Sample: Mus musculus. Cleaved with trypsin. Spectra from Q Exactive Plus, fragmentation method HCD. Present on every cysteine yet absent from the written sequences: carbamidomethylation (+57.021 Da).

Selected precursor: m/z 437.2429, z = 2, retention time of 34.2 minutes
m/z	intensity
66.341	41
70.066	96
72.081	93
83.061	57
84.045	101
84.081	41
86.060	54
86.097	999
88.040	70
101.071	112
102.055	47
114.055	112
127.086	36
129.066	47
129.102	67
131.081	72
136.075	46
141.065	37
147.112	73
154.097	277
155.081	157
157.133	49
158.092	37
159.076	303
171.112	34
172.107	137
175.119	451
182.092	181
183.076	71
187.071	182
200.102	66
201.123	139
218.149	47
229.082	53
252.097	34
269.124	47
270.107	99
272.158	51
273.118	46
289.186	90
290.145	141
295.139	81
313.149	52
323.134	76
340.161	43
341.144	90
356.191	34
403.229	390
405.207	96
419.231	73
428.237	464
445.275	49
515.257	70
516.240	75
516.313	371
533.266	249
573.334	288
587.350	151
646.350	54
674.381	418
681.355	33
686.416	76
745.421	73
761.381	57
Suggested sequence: QASALIDR, 90%; alternatively ASQALQQK, 5%
PTMs: none | Chemical formula: C36H64N12O13 | Precursor error: -0.4 ppm | Cleavages seen: 7 of 7 | Observed mass: 872.471 Da
Explained peaks (top candidate): 84.05: imm(Q-NH3), 86.10: imm(L/I), 88.04: imm(D), 101.07: a1, 131.08: internal AS-CO, 141.07: internal AS-H2O, 158.09: y1-NH3, 159.08: internal AS, 172.11: a2, 175.12: y1, 182.09: b2-H2O, 183.08: b2-NH3, 200.10: b2, 269.12: b3-H2O, 270.11: b3-NH3, 272.16: internal SAL, 273.12: y2-NH3, 290.15: y2, 340.16: b4-H2O, 341.14: b4-NH3, 403.23: y3, 428.24: precursor-H2O++, 516.31: y4, 587.35: y5, 674.38: y6, 681.36: b7-H2O, 745.42: y7